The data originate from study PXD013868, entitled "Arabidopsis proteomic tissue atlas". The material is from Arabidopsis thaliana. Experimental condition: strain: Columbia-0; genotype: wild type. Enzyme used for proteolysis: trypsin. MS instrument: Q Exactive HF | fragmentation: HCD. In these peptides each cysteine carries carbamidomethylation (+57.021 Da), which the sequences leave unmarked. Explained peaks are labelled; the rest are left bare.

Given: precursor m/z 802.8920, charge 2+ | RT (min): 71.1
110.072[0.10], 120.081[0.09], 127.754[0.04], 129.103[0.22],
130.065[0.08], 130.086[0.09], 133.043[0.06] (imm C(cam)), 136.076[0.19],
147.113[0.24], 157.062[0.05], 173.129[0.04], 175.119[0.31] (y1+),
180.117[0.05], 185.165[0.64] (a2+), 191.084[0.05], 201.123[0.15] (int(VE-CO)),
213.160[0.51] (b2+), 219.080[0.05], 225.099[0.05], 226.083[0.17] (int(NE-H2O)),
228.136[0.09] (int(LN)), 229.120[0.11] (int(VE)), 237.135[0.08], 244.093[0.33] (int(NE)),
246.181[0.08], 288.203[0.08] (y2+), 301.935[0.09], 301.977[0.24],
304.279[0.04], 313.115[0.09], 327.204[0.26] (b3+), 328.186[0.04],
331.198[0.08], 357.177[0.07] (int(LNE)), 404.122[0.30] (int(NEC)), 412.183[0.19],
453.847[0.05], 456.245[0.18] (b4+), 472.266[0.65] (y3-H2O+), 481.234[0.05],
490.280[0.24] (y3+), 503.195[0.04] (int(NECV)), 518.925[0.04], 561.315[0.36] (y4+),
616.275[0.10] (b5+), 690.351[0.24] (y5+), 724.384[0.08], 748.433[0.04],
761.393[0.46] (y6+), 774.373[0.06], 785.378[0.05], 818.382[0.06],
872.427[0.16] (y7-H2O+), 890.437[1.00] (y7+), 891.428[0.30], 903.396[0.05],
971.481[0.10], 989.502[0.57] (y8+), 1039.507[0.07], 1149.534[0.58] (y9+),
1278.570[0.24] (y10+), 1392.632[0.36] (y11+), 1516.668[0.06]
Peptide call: VLNECVEAEAW[+15.9949]LR
Assignment confidence: 90%
Modified residues: oxidation on W11
Chemical formula: C69H109N19O23S
Calculated mass: 1603.7664 Da
Precursor mass error: +1.9 ppm
Cleavages seen: 11 of 12
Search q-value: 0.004
Order not shown by the fragments: V1-L2